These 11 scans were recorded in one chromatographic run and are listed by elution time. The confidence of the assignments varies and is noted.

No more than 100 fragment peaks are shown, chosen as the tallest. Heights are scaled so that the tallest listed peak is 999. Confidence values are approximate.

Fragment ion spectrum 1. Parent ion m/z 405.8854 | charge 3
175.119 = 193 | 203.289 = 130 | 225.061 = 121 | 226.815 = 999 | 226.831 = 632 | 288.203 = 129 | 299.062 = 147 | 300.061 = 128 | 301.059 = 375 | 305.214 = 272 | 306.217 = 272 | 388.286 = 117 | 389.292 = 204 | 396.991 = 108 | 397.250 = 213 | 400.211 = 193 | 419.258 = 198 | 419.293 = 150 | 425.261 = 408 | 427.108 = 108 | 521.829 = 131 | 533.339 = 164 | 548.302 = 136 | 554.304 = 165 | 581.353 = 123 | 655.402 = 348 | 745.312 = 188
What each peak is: 175.119: y1; 288.203: y2; 425.261: y3; 554.304: y4; 419.258: b1; 548.302: b2; 400.211: prec-NH3+++; 305.214: tag ion
Call: [TMTpro]-NENEHLR
Reliability: high
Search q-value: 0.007
Measured neutral mass: 1214.634 Da
Order not shown by the fragments: none

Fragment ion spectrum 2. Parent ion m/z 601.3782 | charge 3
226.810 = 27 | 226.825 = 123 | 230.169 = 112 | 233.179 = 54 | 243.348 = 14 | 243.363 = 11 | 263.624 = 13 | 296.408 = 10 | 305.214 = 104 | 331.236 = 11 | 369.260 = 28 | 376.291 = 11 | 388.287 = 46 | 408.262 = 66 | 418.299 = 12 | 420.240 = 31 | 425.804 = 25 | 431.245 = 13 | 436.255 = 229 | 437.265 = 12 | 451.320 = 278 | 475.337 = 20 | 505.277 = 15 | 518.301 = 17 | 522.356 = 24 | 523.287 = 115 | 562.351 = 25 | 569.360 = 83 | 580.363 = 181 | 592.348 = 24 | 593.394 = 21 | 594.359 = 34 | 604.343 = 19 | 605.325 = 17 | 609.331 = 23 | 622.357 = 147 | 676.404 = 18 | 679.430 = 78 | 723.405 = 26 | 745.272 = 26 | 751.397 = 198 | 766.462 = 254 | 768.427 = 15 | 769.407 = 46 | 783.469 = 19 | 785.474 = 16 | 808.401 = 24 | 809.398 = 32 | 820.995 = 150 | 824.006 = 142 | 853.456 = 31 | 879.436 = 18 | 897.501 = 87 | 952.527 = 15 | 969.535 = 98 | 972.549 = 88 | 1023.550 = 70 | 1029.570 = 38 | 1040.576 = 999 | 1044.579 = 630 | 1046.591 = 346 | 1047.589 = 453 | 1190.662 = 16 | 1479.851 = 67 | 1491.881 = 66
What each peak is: 451.320: y1; 580.363: y2; 853.456: y5; 952.527: y6; 418.299: b1; 425.804: b2++; 475.337: b3++; 676.404: b7++; 562.351: y2-H2O; 305.214: tag ion
Call: [TMTpro]-LK[TMTpro]VSGEEK[TMTpro]
Reliability: moderate
Measured neutral mass: 1801.113 Da

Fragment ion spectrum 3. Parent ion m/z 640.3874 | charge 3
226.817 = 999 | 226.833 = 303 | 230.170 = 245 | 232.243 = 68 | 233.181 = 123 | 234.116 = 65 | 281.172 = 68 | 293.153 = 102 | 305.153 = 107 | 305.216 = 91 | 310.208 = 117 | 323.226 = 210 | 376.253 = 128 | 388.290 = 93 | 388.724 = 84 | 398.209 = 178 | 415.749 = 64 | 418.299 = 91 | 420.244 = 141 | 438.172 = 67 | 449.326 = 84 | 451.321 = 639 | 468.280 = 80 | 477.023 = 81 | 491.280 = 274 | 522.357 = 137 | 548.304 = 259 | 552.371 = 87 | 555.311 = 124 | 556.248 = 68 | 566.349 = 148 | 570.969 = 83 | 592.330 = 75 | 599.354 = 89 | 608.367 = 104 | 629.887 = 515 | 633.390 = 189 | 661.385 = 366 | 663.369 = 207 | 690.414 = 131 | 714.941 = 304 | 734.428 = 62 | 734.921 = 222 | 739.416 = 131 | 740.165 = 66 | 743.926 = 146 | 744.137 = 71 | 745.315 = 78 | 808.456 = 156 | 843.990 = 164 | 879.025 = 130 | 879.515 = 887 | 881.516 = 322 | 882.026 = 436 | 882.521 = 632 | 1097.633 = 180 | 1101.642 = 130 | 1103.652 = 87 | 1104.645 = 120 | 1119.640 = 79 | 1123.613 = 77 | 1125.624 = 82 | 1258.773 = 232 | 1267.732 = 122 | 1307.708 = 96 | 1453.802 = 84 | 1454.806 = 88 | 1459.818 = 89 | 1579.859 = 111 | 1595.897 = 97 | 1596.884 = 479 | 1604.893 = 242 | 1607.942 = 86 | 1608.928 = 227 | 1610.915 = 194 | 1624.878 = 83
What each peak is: 451.321: y1; 566.349: y2; 1258.773: y5; 629.887: y5++; 714.941: y7++; 376.253: b1; 491.280: b2; 548.304: b3; 661.385: b4; 734.921: b8++; 633.390: a4; 808.456: int. PYK[TMTpro]D; 305.216: tag ion
Call: [TMTpro]-ADGLPYK[TMTpro]DK[TMTpro]
Reliability: moderate
Measured neutral mass: 1918.140 Da

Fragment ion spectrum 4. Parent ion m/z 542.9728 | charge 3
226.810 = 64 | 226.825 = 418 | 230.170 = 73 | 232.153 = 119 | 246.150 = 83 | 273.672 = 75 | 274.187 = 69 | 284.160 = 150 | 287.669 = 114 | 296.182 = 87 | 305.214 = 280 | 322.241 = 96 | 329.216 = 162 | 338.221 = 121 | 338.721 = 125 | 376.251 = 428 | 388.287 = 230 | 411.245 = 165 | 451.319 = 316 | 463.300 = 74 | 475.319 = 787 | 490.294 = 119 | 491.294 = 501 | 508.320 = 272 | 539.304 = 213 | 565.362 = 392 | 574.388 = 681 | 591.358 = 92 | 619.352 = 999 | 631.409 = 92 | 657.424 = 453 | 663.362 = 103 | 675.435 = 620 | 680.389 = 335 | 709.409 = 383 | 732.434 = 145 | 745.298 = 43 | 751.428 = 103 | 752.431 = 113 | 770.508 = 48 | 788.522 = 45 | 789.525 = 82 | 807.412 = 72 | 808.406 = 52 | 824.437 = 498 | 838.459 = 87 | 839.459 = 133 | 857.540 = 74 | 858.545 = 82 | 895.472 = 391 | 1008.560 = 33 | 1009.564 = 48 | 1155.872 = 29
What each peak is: 451.319: y1; 751.428: y4; 895.472: y6; 1008.560: y7; 491.294: b1; 619.352: b2; 732.434: b3; 463.300: a1; 591.358: a2; 305.214: tag ion
Call: [TMTpro]-WQLSGGNEK[TMTpro]
Reliability: low
Measured neutral mass: 1625.897 Da
Probably mixed in: [TMTpro]-AVVTLSADNK[TMTpro] [z=3] - 475.319: b2; 565.362: y2; 574.388: b3; 675.435: b4; 680.389: y3; 788.522: b5; 838.459: y5

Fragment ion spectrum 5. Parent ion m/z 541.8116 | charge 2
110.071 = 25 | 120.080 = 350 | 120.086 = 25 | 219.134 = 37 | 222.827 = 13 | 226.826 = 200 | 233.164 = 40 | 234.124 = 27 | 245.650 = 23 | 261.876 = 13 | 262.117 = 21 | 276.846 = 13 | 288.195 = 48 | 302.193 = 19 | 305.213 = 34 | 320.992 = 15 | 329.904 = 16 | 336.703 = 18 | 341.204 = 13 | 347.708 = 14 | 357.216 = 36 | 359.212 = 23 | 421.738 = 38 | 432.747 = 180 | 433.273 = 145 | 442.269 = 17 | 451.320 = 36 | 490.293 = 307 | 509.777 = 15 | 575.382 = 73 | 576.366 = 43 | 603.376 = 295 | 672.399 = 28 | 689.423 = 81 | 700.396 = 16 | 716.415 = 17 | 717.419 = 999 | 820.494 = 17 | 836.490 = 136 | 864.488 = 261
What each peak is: 219.134: y2; 433.273: b1; 490.293: b2; 603.376: b3; 717.419: b4; 864.488: b5; 700.396: b4-NH3; 575.382: a3; 689.423: a4; 836.490: a5; 234.124: int. NF-CO; 262.117: int. NF; 120.080: imm F; 305.213: tag ion
Call: [TMTpro]-QGLNFIS
Reliability: moderate
Measured neutral mass: 1081.609 Da

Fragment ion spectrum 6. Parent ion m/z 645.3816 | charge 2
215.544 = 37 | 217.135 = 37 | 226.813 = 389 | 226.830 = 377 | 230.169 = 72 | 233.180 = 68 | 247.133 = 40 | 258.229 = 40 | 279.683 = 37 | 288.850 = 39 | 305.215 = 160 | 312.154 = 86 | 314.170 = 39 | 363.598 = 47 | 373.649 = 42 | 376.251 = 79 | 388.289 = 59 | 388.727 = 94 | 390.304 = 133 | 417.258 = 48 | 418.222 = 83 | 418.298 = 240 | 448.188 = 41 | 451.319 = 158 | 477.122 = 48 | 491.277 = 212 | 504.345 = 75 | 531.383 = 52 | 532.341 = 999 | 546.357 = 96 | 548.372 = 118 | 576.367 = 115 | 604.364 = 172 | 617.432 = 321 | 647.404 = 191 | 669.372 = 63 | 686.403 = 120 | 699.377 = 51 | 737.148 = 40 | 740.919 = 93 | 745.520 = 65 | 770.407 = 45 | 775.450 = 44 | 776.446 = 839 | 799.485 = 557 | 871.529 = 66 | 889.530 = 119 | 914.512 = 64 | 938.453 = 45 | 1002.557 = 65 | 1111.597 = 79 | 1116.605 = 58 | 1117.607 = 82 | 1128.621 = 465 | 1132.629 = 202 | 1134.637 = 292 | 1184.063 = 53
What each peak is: 686.403: y6; 799.485: y7; 914.512: y8; 376.251: b1; 491.277: b2; 604.364: b3; 871.529: b6; 1002.557: b7; 669.372: y6-NH3; 576.367: a3; 305.215: tag ion
Call: [TMTpro]-ADIPLGMIR
Reliability: moderate
Measured neutral mass: 1288.749 Da

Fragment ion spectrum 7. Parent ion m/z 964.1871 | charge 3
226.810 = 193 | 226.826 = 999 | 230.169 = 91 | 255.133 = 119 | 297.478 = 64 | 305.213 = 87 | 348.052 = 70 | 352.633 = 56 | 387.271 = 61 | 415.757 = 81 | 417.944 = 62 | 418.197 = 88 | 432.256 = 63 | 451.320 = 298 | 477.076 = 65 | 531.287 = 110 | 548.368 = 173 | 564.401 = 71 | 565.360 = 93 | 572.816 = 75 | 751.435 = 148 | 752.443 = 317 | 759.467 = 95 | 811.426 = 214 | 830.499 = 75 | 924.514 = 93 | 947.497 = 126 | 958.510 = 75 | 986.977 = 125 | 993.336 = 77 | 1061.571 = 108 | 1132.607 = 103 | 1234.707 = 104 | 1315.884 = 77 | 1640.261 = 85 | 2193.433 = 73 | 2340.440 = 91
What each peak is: 451.320: y1; 811.426: y4; 924.514: y5; 1061.571: y6; 531.287: y6++; 1132.607: y7; 759.467: b5; 830.499: b6; 958.510: prec-NH3+++; 305.213: tag ion
Call: [TMTpro]-AVLGNAANEEIMQLAHLEC[Carbamidomethyl]AK[TMTpro]
Reliability: high
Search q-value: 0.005
Measured neutral mass: 2889.539 Da
Order not shown by the fragments: A1-N5, A7-L14, E18-A20

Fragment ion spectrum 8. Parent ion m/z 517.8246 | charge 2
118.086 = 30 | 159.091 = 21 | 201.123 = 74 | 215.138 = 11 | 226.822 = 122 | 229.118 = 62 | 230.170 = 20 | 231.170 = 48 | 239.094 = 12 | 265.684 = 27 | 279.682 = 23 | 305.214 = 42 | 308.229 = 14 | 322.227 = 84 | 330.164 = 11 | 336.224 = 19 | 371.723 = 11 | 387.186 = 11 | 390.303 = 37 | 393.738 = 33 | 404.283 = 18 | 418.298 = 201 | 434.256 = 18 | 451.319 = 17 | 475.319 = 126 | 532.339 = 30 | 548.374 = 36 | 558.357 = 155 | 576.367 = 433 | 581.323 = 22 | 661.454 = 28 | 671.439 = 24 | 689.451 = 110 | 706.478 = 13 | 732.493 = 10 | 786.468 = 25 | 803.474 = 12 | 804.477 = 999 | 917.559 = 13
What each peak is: 118.086: y1; 231.170: y2; 418.298: b1; 475.319: b2; 576.367: b3; 689.451: b4; 804.477: b5; 917.559: b6; 558.357: b3-H2O; 671.439: b4-H2O; 786.468: b5-H2O; 390.303: a1; 548.374: a3; 661.454: a4; 201.123: int. ID-CO; 215.138: int. TI; 229.118: int. ID; 330.164: int. TID; 387.186: int. GTID; 305.214: tag ion
Call: [TMTpro]-LGTIDLV
Reliability: moderate
Runners-up: [TMTpro]-LGTLDIV (very low)
Measured neutral mass: 1033.635 Da

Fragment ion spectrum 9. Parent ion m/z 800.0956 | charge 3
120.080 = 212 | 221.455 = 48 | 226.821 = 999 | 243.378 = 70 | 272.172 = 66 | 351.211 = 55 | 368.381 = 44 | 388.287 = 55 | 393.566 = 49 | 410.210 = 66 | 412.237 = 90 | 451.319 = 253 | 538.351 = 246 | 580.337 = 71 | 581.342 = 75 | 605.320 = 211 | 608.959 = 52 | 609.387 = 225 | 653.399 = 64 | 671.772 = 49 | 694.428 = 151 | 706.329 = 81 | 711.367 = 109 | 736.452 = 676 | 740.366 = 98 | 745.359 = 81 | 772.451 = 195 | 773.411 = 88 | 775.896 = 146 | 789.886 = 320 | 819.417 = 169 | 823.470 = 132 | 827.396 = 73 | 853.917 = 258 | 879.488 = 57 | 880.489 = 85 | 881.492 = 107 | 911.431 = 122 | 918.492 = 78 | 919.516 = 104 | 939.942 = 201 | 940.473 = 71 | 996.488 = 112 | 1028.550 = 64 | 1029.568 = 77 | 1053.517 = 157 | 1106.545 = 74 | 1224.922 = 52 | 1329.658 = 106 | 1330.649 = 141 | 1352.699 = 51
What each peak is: 272.172: y2; 740.366: y7; 827.396: y8; 940.473: y9; 706.329: b4; 819.417: b5; 918.492: b6; 1028.550: b7-H2O
Call: [TMTpro]-DDNGIVQLWLISPQGGEPR
Reliability: high
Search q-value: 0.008
Measured neutral mass: 2397.265 Da
Order not shown by the fragments: D1-G4, Q7-L10, P13-E17, P18-R19
Probably mixed in: [TMTpro]-DANPAFADLM[Oxidation]FEQNGLNLFYASK[TMTpro] [z=4] - 451.319: y1; 538.351: y2; 605.320: b3; 609.387: y3; 772.451: y4; 773.411: b5; 919.516: y5; 1106.545: b8

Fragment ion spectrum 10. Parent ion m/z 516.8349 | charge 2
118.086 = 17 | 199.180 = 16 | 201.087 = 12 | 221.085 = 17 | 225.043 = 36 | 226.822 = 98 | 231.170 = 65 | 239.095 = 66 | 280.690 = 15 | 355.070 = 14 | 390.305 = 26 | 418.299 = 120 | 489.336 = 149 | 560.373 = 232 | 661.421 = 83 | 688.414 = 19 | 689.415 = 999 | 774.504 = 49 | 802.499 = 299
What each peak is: 118.086: y1; 231.170: y2; 418.299: b1; 489.336: b2; 560.373: b3; 689.415: b4; 802.499: b5; 390.305: a1; 661.421: a4; 774.504: a5; 201.087: int. AE
Call: [TMTpro]-LAAELLV
Reliability: high
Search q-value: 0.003
Measured neutral mass: 1031.655 Da
Order not shown by the fragments: none

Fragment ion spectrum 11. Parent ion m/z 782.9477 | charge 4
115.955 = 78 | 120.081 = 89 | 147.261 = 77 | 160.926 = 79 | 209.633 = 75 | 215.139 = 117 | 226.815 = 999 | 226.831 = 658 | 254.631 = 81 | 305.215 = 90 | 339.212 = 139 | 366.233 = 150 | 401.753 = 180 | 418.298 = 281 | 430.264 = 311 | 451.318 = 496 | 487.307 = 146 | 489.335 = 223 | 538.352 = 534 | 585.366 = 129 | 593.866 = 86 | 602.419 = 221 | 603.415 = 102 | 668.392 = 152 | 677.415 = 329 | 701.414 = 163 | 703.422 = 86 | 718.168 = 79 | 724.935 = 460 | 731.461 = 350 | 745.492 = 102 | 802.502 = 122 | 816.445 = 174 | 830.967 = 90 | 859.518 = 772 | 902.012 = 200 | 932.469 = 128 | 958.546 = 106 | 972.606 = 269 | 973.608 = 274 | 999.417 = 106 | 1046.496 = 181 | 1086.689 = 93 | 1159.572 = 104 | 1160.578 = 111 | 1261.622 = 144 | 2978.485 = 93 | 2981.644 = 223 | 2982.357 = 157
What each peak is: 451.318: y1; 677.415: y3; 339.212: y3++; 418.298: b1; 668.392: b7++; 724.935: b8++; 830.967: b10++; 902.012: b12++; 958.546: b13++; 603.415: int. GK[TMTpro]L; 120.081: imm F; 305.215: tag ion
Call: [TMTpro]-IPDTDGK[TMTpro]LPDAAIFLFEPEK[TMTpro]
Reliability: high
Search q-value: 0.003
Measured neutral mass: 3127.762 Da
Order not shown by the fragments: P2-K7, P9-D10, F14-E17, P18-E19
Probably mixed in: [TMTpro]-LALEAGLLTLDDDYSK[TMTpro] [z=3] - 489.335: b2; 538.352: y2; 602.419: b3; 701.414: y3; 731.461: b4; 802.502: b5; 816.445: y4; 859.518: b6; 972.606: b7; 1046.496: y6

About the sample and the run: Protease used: trypsin. Data were collected on Orbitrap Fusion Lumos.